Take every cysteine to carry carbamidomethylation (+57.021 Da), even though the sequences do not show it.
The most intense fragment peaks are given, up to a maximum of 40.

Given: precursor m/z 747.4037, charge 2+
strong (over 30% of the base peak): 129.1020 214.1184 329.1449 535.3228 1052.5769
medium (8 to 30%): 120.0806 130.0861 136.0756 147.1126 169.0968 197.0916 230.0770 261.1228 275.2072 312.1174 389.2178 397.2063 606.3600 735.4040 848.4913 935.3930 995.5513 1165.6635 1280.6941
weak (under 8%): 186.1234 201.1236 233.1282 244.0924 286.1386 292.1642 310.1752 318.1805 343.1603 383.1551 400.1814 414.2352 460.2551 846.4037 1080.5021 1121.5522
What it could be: {"VNDLGFIEAPYKK": "99%"}
Modified residues: none
Calculated monoisotopic mass: 1492.7926 Da
Mass error: +0.2 ppm
Explained intensity: 89%
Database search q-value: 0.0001
Taxon: Helicobacter pylori
Stretches of unproven order: V1-N2, P10-Y11
Matched peaks:
120.0806 imm. F
129.1020 y1-H2O
130.0861 y1-NH3
136.0756 imm. Y
147.1126 y1
169.0968 internal AP
186.1234 a2
197.0916 b2-NH3
214.1184 b2
230.0770 internal ND
233.1282 internal PY-CO
261.1228 internal PY
275.2072 y2
286.1386 internal DLG
292.1642 internal YK
312.1174 b3-NH3
318.1805 internal LGF
329.1449 b3
343.1603 internal NDL
389.2178 internal PYK
400.1814 internal NDLG
460.2551 internal APYK
535.3228 y4
606.3600 y5
735.4040 y6
848.4913 y7
995.5513 y8
1052.5769 y9
1165.6635 y10
1280.6941 y11

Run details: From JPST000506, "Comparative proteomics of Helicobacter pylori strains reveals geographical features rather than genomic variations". Experimental condition: organism: Helicobacter pylori. The digesting enzyme was trypsin.